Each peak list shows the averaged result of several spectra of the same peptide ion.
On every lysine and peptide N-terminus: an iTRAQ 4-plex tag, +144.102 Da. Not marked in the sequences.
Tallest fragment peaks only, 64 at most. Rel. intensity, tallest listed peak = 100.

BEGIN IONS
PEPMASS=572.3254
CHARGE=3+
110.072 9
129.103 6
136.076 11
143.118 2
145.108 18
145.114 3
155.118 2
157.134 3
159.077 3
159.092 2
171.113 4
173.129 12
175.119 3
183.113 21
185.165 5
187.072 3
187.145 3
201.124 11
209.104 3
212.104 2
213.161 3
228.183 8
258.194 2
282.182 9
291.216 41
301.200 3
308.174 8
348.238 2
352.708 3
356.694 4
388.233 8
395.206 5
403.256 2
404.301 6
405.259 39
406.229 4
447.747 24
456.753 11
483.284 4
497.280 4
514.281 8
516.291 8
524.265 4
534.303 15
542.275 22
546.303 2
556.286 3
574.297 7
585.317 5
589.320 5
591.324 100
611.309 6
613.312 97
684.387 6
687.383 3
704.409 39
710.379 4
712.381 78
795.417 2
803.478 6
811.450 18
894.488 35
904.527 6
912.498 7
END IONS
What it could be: {"YSFAVVTVLGENK": "99%"}
Modified residues: only the fixed ones
Calculated mass: 1713.9545 Da
Share of listed intensity explained: 82%
Bond coverage: 12 of 12
Stretches of unproven order: none
Interpreted peaks: y4 (591.324), b4 (613.312), b5 (712.381), y1 (291.216), y5 (704.409), y2 (405.259), b7-H2O (894.488), b3 (542.275), internal VT-H2O (183.113), b6 (811.450), cleaved tag (145.108), y3 (534.303), internal VT-CO (173.129), imm(Y) (136.076), internal VT (201.124), y2-NH3 (388.233), a3 (514.281), b1 (308.174), y3-H2O (516.291), y4-NH3 (574.297), b7 (912.498), a5 (684.387), y6 (803.478), y7 (904.527), a4 (585.317), b2 (395.206), internal VL-CO (185.165), b3-H2O (524.265), internal AV (171.113), y5(2+) (352.708), y5-NH3 (687.383), internal GE (187.072), internal GE-CO (159.077), internal VL (213.161), internal AV-CO (143.118)

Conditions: Organism: Plasmodium falciparum. Frag. method: HCD.